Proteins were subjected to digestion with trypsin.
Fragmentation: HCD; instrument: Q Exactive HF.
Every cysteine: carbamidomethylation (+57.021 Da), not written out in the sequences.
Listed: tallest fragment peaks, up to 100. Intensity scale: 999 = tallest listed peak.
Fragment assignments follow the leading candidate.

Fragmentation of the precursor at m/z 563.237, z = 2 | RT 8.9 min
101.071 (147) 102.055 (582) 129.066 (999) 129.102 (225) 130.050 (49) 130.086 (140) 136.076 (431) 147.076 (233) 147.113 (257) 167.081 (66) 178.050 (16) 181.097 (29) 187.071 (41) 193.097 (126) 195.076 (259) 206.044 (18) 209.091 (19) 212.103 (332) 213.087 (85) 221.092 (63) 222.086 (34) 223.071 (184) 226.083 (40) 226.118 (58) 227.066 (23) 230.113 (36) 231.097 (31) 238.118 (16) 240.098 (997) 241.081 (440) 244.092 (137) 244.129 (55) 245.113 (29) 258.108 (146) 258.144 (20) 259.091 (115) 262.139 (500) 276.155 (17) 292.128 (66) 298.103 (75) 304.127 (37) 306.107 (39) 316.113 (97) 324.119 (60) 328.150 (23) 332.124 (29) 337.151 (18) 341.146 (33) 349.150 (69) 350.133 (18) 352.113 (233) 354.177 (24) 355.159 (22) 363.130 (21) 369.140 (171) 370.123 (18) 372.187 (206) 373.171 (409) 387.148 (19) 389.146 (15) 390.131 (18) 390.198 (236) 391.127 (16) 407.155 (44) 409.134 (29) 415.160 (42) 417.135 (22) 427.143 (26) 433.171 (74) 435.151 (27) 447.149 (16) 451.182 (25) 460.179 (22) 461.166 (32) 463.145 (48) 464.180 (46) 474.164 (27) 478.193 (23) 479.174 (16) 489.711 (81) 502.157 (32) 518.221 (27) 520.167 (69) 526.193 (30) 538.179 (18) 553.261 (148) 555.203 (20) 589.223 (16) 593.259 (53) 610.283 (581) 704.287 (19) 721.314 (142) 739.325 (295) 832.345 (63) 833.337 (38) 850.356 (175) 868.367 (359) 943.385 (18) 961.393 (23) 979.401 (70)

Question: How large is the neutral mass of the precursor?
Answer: 1124.459 Da = 2 × (m/z − 1.00728).

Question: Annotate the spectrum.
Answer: 147.113 -> y1 +K; 262.139 -> y2 +D; 390.198 -> y3 +Q; 553.261 -> y4 +Y; 610.283 -> y5 +G; 739.325 -> y6 +E; 868.367 -> y7 +E; 258.108 -> b2 +EQ; 387.148 -> b3 +E; 129.102 -> y1-H2O; 130.086 -> y1-NH3; 244.129 -> y2-H2O; 245.113 -> y2-NH3; 372.187 -> y3-H2O; 373.171 -> y3-NH3; 593.259 -> y5-NH3; 721.314 -> y6-H2O; 850.356 -> y7-H2O; 979.401 -> y8-NH3; 489.711 -> y8-H2O 2+; 240.098 -> b2-H2O; 241.081 -> b2-NH3; 369.140 -> b3-H2O; 370.123 -> b3-NH3; 555.203 -> b5-H2O; 102.055 -> a1; 230.113 -> a2; 187.071 -> int. EG; 193.097 -> int. GY-CO; 221.092 -> int. GY; 231.097 -> int. EE-CO; 244.092 -> int. QD; 259.091 -> int. EE; 292.128 -> int. YQ; 298.103 -> int. EEG-H2O; 316.113 -> int. EEG; 332.124 -> int. EGY-H2O; 349.150 -> int. GYQ; 350.133 -> int. EGY; 407.155 -> int. YQD; 464.180 -> int. GYQD; 478.193 -> int. EGYQ; 479.174 -> int. EEGY; 101.071 -> Imm-Q; 136.076 -> Imm-Y

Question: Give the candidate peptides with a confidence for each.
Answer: EQEEGYQDK
P(correct): 99%